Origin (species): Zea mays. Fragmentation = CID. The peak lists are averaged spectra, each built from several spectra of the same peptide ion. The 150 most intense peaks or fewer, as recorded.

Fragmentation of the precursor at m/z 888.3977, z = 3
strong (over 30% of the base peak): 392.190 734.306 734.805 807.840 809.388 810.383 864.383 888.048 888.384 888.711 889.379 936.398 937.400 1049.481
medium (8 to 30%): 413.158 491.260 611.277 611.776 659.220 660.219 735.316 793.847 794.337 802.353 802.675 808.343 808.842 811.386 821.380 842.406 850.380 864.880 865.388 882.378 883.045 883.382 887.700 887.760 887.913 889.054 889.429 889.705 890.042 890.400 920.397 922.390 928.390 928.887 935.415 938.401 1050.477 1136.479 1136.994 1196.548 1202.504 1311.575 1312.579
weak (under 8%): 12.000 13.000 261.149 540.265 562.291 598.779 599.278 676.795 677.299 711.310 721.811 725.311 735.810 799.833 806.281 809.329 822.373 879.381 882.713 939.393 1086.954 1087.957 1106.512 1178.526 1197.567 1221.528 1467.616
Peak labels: [(261.15, "y2"), (392.19, "y3"), (413.16, "int. PAED"), (491.26, "y4"), (562.29, "y5"), (598.78, "y11²⁺"), (599.28, "y11²⁺ 13C"), (611.28, "b11²⁺"), (611.78, "b11²⁺ 13C"), (659.22, "int. PAEDMD"), (660.22, "int. PAEDMD 13C"), (676.80, "b12²⁺"), (677.30, "b12²⁺ 13C"), (721.81, "y13²⁺"), (725.31, "b13-H2O²⁺"), (734.31, "b13²⁺"), (734.81, "b13²⁺ 13C"), (735.32, "b13²⁺ 13C2"), (735.81, "b13²⁺ 13C3"), (807.84, "b14²⁺"), (808.34, "b14²⁺ 13C"), (808.84, "b14²⁺ 13C2"), (809.39, "b7"), (810.38, "b7 13C"), (811.39, "b7 13C2"), (821.38, "y8"), (822.37, "y8 13C"), (864.38, "b15²⁺"), (864.88, "b15²⁺ 13C"), (865.39, "b15²⁺ 13C2"), (882.38, "parent-H2O³⁺"), (882.71, "parent-H2O³⁺ 13C"), (883.05, "parent-H2O³⁺ 13C2"), (883.38, "parent-H2O³⁺ 13C3"), (888.38, "parent³⁺"), (888.71, "parent³⁺ 13C"), (889.05, "parent³⁺ 13C2"), (889.38, "parent³⁺ 13C3"), (936.40, "y9"), (937.40, "y9 13C"), (938.40, "y9 13C2"), (939.39, "y9 13C3"), (1049.48, "y10"), (1050.48, "y10 13C"), (1086.95, "b20²⁺"), (1106.51, "b10"), (1136.48, "b21²⁺"), (1136.99, "b21²⁺ 13C"), (1178.53, "y11-H2O"), (1196.55, "y11"), (1197.57, "y11 13C"), (1221.53, "b11"), (1311.58, "y12"), (1312.58, "y12 13C"), (1467.62, "b13")]
Possible peptides:
#1 LLHDC[+57.0215]GLPAEDMDFIN[+0.9840]SDGAVMNK: 0.99
Modifications: carbamidomethylation on C5 and deamidation on N16; Calculated monoisotopic mass: 2662.1713 Da; Explained intensity: 76%; Bonds covered: 12 of 23; Residues whose order the peaks leave open: L1-L7, P8-E10, S17-G19, N23-K24